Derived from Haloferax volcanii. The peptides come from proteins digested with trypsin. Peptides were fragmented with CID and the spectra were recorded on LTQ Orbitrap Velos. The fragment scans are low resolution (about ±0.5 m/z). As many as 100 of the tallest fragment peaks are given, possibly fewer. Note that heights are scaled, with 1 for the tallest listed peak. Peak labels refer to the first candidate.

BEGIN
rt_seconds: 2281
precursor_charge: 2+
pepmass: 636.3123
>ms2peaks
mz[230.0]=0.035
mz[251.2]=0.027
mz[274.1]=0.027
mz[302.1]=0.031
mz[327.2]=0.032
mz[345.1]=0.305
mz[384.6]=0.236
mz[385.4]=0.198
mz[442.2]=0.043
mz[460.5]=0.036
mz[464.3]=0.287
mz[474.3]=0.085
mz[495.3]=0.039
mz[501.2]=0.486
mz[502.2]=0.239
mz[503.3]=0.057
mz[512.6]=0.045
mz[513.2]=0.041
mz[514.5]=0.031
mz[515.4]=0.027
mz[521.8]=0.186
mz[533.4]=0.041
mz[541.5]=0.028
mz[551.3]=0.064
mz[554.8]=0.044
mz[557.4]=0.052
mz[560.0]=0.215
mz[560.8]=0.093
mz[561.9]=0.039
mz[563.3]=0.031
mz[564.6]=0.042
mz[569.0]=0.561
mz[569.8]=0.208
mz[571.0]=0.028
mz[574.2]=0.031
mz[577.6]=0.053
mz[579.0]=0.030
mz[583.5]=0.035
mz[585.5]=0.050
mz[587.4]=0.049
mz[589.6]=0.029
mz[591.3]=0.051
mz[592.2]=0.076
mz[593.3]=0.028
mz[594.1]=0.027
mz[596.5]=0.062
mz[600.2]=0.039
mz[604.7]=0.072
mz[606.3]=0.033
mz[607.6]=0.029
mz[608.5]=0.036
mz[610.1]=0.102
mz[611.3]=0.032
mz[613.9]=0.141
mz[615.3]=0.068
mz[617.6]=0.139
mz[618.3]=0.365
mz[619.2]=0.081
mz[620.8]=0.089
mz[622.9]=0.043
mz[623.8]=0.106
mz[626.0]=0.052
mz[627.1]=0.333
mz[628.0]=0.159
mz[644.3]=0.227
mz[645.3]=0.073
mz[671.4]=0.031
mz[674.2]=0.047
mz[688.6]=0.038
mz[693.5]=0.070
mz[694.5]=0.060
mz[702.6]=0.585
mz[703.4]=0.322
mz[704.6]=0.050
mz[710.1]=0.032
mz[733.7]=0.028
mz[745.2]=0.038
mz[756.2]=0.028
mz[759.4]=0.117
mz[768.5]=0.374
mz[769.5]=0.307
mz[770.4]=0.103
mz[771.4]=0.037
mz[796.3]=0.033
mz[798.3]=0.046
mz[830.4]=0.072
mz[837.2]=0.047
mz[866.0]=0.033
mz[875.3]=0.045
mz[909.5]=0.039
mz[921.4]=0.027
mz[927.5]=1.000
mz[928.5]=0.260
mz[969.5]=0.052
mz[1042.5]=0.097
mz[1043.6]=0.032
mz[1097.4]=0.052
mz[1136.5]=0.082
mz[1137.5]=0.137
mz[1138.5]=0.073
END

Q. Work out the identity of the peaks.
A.
230.0  b3
274.1  y2
345.1  b4 or y3
442.2  b5
464.3  y9^2+
474.3  y4
495.3  b6-H2O
513.2  b6
521.8  y10^2+
587.4  y5
627.1  precursor-H2O^2+
644.3  y6
645.3  y6 iso1
759.4  y7
798.3  b9
830.4  y8
927.5  y9
928.5  y9 iso1
1042.5  y10
1043.6  y10 iso1

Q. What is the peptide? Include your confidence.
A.
1) TGADPADGLEAVR 99%

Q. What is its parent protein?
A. Polyprenyl synthetase family protein (FQA18_04470, A0A558GDD5), residues 147 to 159.